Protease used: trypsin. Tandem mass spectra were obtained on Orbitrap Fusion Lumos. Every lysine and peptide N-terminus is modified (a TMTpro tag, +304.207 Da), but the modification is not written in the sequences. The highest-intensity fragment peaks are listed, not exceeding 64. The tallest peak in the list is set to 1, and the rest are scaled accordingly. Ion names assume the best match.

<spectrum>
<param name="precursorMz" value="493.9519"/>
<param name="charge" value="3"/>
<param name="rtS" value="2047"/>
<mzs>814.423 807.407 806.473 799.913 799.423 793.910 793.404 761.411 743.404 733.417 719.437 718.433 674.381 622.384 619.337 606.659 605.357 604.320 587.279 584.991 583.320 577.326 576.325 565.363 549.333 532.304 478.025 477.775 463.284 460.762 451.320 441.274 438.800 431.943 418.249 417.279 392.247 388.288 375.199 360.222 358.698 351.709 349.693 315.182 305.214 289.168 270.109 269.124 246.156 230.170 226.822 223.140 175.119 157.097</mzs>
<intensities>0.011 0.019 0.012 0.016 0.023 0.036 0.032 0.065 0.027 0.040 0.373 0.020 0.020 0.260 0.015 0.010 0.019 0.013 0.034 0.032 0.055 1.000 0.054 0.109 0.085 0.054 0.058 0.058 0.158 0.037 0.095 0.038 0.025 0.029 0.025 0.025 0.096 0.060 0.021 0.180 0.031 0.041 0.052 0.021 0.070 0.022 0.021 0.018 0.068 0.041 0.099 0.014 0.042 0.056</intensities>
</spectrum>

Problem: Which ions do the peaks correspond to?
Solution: 451.320: y1 +K, 565.363: y2 +N, 622.384: y3 +G, 719.437: y4 +P, 360.222: y4++, 806.473: y5 +S, 392.247: b1 +S, 463.284: b2 +A, 577.326: b3 +N, 674.381: b4 +P, 761.411: b5 +S, 605.357: y3-NH3, 351.709: y4-NH3++, 743.404: b5-H2O, 549.333: a3, 733.417: a5, 269.124: int. PGN, 305.214: whole tag

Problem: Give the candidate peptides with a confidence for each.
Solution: SANPSPGNK
Match probability: 0.99
Also possible: none close

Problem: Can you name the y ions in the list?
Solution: y1, y2, y3, y4 and y5.

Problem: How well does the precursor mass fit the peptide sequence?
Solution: With a calculated m/z of 493.9519, the error comes to 0.0 ppm.

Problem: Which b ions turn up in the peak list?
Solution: b1, b2, b3, b4 and b5.

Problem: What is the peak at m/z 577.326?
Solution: The peak at m/z 577.326 is the ion b3, which here means the first 3 residues (SAN), charge 1+.